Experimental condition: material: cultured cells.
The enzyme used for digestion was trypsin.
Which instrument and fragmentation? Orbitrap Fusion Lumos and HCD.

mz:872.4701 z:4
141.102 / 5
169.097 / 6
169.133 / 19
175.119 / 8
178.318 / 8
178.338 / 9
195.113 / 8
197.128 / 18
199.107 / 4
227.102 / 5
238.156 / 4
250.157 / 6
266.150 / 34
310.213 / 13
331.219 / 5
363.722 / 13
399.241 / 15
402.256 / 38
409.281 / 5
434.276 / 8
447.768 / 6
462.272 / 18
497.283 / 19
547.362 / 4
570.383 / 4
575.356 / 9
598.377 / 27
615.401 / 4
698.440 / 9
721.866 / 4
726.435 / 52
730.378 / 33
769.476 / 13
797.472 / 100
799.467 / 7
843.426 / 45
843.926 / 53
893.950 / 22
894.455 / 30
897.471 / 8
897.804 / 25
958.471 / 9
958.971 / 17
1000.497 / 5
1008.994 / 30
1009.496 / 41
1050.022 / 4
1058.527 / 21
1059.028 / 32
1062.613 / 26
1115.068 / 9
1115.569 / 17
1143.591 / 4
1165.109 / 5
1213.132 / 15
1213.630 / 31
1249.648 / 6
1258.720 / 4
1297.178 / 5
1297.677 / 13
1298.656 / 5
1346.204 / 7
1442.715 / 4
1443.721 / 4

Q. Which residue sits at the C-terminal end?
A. Arginine [R].

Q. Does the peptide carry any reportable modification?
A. Yes, as follows: a TMT 6/10/11-plex tag on the N-terminus.

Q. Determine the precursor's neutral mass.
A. M = (m/z − 1.00728) × 4 = 3485.851 Da.

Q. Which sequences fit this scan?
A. [+229.1629]-TAPVQAPPAPVIVTETPEPAMTSGVYRPPGAR (confidence 99%)

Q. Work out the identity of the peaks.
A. 797.472 b6, 843.926 y16²⁺ isotope, 726.435 b5, 843.426 y16²⁺, 1009.496 y19²⁺ isotope, 402.256 b2, 266.150 int APP, 730.378 y14²⁺, 1059.028 y20²⁺ isotope, 1213.630 y23²⁺ isotope, 894.455 y17²⁺ isotope, 1008.994 y19²⁺, 598.377 b4, 1062.613 b9, 897.804 y26³⁺ isotope, 893.950 y17²⁺, 1058.527 y20²⁺, 497.283 y5, 169.133 int PV-CO, 462.272 int PPAPV, 197.128 int PV, 1115.569 y21²⁺ isotope, 958.971 y18²⁺ isotope, 1213.132 y23²⁺, 310.213 int PVI, 769.476 a6, 1297.677 y25²⁺ isotope, 575.356 int PPAPVI, 958.471 y18²⁺, 698.440 a5, 1115.068 y21²⁺, 195.113 int PP, 897.471 y26³⁺, 175.119 y1, 169.097 int AP, 331.219 b1, 409.281 int PVIV, 227.102 int PE, 1297.178 y25²⁺, 141.102 int AP-CO, 1443.721 y14-NH3 isotope, 570.383 a4, 721.866 y14-NH3²⁺, 1442.715 y14-NH3, 199.107 int TP, 1050.022 y20-NH3²⁺, 1143.591 y11-NH3